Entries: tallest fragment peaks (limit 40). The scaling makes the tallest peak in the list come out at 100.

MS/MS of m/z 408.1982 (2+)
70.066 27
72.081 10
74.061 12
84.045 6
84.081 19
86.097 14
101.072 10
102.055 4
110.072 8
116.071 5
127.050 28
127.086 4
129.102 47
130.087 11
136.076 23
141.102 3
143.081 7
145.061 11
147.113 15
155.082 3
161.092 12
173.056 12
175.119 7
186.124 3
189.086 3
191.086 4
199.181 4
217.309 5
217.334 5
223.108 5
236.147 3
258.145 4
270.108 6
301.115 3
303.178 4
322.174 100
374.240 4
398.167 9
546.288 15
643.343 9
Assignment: GDPGDQVK (98%)
Modifications: none
Molecular formula: C33H54N10O14
Calculated monoisotopic mass: 814.3821 Da
Share of listed intensity explained: 67%
Backbone bonds with an ion: 4 of 7
Species: Mus musculus
Matched peaks: y6++ 322.174, y1-H2O+ 129.102, immonium P 70.066, immonium K-NH3 84.081, y1+ 147.113, y5+ 546.288, b2+ 173.056, a2+ 145.061, y1-NH3+ 130.087, immonium Q 101.072, immonium V 72.081, y6+ 643.343, int PGDQ 398.167, immonium Q-NH3 84.045, b3+ 270.108, y3+ 374.240, int PG-CO 127.086, int GDQ 301.115, int PG 155.082

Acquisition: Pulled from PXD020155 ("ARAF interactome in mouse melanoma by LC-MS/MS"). In terms of species, the sample is from Mus musculus. Experimental condition: strain: NRAS-mutated mouse melanoma cells; material: cultured melanoma cells; medium: HAM F-12 with 10% fetal bovine serum; extract: anti-ARAF immunoprecipitation, on-bead tryptic digest. The proteins underwent trypsin digestion. Which instrument and fragmentation? Q Exactive HF-X and HCD.